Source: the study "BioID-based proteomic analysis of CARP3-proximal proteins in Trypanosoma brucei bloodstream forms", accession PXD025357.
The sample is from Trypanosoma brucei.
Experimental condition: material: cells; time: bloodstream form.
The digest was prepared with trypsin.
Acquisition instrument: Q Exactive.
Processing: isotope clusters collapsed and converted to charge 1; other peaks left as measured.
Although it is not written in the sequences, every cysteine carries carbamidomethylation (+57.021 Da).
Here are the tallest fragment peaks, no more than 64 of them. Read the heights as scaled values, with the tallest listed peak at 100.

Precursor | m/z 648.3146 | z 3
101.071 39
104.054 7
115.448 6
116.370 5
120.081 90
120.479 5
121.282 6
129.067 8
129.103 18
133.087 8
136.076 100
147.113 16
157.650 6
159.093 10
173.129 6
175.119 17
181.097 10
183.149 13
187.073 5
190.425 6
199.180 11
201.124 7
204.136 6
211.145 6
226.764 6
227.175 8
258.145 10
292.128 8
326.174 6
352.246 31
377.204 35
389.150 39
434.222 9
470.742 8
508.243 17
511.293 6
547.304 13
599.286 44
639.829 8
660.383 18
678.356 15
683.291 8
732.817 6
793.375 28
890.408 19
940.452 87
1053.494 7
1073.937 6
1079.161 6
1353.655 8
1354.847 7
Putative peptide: CLDPIYQIFDAVMTEK
Estimated confidence: 0.99
Other possibilities: none in contention
PTMs: only the fixed ones; Precursor error: +0.2 ppm; Bonds covered: 9 of 15; Protein: Elongation factor 2 (Tb10.70.2650, Q38BE4); Position in protein: 275-290; Protein's organism: Trypanosoma brucei; Measured neutral mass: 1941.922 Da; Cleavage: one end was not made by the enzyme
Peak annotations: imm Y = 136.076 | imm F = 120.081 | y8 = 940.452 | b5 = 599.286 | b3 = 389.150 | imm Q = 101.071 | y3 = 377.204 | y7 = 793.375 | b7 = 890.408 | y1-H2O = 129.103 | y4 = 508.243 | y1 = 147.113 | y6 = 678.356 | internal-PI-CO = 183.149 | y2-H2O = 258.145 | internal-YQ = 292.128 | imm M = 104.054 | internal-PI = 211.145 | internal-LDP = 326.174 | internal-DA = 187.073